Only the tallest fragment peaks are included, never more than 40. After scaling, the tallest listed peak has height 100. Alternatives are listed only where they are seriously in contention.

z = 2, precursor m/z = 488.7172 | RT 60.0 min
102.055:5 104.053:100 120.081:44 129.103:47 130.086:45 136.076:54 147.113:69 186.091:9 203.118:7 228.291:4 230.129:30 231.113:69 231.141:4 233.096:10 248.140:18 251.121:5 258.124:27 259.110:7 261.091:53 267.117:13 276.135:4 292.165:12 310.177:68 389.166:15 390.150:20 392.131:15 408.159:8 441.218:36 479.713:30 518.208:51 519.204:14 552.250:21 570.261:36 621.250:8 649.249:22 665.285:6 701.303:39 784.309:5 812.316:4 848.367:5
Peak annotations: y1 +K (147.113) | y2 +Y (310.177) | y3 +M (441.218) | y4 +E (570.261) | y5 +M (701.303) | y6 +F (848.367) | b2 +QF (276.135) | y1-H2O (129.103) | y1-NH3 (130.086) | y2-H2O (292.165) | y4-H2O (552.250) | b2-H2O (258.124) | b2-NH3 (259.110) | b3-H2O (389.166) | b3-NH3 (390.150) | b4-H2O (518.208) | b5-H2O (649.249) | b6-H2O (812.316) | a2 (248.140) | precursor-H2O^2 (479.713) | internal ME-CO (233.096) | internal ME (261.091) | internal MEM (392.131) | internal FME (408.159) | immonium E (102.055) | immonium M (104.053) | immonium F (120.081) | immonium Y (136.076)
Best candidate: QFMEMYK (prob. 99%)
Modifications: none | Molecular formula: C44H65N9O12S2 | Calculated monoisotopic mass: 975.4194 Da | Explained intensity: 83% | Bond coverage: 6 of 6 | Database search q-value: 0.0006 | Precursor neutral mass: 975.420 Da | Residues the ladder does not order: none

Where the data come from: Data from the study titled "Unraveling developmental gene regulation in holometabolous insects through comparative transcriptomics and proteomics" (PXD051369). The sample derives from Bombyx mori. Sample conditions: material: whole animal; time: pupa, day 3 post-pupation; stage: pupa. Proteins were digested with trypsin. Measured on Orbitrap Exploris 480 (HCD).